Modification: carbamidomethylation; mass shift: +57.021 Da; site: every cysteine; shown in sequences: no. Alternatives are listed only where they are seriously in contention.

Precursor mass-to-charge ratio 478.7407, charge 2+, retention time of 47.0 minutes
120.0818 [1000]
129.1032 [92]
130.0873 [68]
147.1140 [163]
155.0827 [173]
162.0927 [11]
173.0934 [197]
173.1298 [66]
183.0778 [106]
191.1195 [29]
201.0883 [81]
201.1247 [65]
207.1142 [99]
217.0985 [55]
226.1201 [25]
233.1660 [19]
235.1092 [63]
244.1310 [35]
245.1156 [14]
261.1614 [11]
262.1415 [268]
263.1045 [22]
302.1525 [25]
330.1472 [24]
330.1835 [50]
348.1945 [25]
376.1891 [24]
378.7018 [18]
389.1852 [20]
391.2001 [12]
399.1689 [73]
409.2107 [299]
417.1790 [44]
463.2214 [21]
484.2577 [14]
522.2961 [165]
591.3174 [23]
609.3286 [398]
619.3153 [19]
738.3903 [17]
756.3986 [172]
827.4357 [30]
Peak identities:
- y1 +K, 147.11
- y2 +D, 262.14
- y3 +F, 409.21
- y4 +L, 522.30
- y5 +S, 609.33
- y6 +F, 756.40
- y6^2, 378.70
- y7 +A, 827.44
- b2 +EA, 201.09
- y1-H2O, 129.10
- y1-NH3, 130.09
- y2-H2O, 244.13
- y2-NH3, 245.12
- y3-H2O, 391.20
- y5-H2O, 591.32
- y6-H2O, 738.39
- b2-H2O, 183.08
- b3-H2O, 330.15
- b4-H2O, 417.18
- a2, 173.09
- int(SL-CO), 173.13
- int(SL), 201.12
- int(FS-CO), 207.11
- int(FS-H2O), 217.10
- int(LF-CO), 233.17
- int(FS), 235.11
- int(LF), 261.16
- int(FD), 263.10
- int(FSL-H2O), 330.18
- int(FSL), 348.19
- int(LFD), 376.19
- int(SLFD), 463.22
- immonium F, 120.08
Peptide call: EAFSLFDK - 99%
Modifications: none | Explained intensity: 91% | Bonds covered: 7 of 7 | Protein: Calmodulin isoform X1 (LOC113505800, A0A7E5WVW2) | Protein's organism: Trichoplusia ni

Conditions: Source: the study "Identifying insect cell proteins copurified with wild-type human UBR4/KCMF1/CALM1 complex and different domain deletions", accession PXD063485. The sample analysed here came from Trichoplusia ni. Recorded for this sample: strain: High Five cells; material: purified recombinant human UBR4/KCMF1/CALM1 complex with copurified insect proteins; extract: HisTrap affinity and size-exclusion purification. Protease for the digest: trypsin. Mass spectrometer: Orbitrap Exploris 480. Fragmentation method: HCD.